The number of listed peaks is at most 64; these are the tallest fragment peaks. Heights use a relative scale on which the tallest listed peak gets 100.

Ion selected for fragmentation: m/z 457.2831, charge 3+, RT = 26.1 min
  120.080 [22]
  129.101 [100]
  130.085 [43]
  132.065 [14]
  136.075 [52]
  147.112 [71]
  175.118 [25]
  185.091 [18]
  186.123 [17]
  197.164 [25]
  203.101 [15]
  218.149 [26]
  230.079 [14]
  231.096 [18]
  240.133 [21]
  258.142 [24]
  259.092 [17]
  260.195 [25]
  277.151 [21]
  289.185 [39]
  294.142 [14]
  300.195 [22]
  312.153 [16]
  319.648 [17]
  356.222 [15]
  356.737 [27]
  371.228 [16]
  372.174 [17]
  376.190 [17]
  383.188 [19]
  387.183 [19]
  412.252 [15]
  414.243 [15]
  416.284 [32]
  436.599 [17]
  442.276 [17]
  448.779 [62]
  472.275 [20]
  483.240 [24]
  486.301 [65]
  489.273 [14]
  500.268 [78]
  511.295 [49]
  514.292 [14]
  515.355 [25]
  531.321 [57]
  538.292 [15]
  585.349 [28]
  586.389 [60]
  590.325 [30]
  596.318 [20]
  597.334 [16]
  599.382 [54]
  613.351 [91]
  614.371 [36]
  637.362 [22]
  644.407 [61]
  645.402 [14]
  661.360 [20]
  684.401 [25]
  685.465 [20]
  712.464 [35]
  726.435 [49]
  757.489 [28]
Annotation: 147.112 = y(1)+, 218.149 = y(2)+, 289.185 = y(3)+, 258.142 = b(2)+, 387.183 = b(3)+, 500.268 = b(4)+, 613.351 = b(5)+, 726.435 = b(6)+, 129.101 = y(1)-H2O+, 130.085 = y(1)-NH3+, 240.133 = b(2)-H2O+, 185.091 = b(3)-H2O++, 483.240 = b(4)-NH3+, 596.318 = b(5)-NH3+, 472.275 = a(4)+, 372.174 = int EEI
First choice: KEEILLIK(+114.03)AAK
Confidence in the match: 90%
Calculated monoisotopic mass: 1368.8228 Da | Mass error: +3.4 ppm | Explained intensity: 34% | Cleavages seen: 8 of 10 | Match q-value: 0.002 | Protein match: Multifunctional protein CAD (CAD, P27708) | Residues: 1618-1628

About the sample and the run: The sample was obtained from Homo sapiens. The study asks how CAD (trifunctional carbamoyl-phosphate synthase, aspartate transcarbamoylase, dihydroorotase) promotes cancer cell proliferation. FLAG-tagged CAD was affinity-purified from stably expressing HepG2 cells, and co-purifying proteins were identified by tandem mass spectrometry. Conditions of this sample: strain: HepG2; material: cell lysate; genotype: stable expression of FLAG-tagged CAD; treatment: pull-down with bait FLAG-CAD; extract: anti-FLAG M2 affinity purification, on-bead tryptic digest. The protein sample was treated with trypsin for digestion. The measurements used Q Exactive as the mass spectrometer and HCD for fragmentation.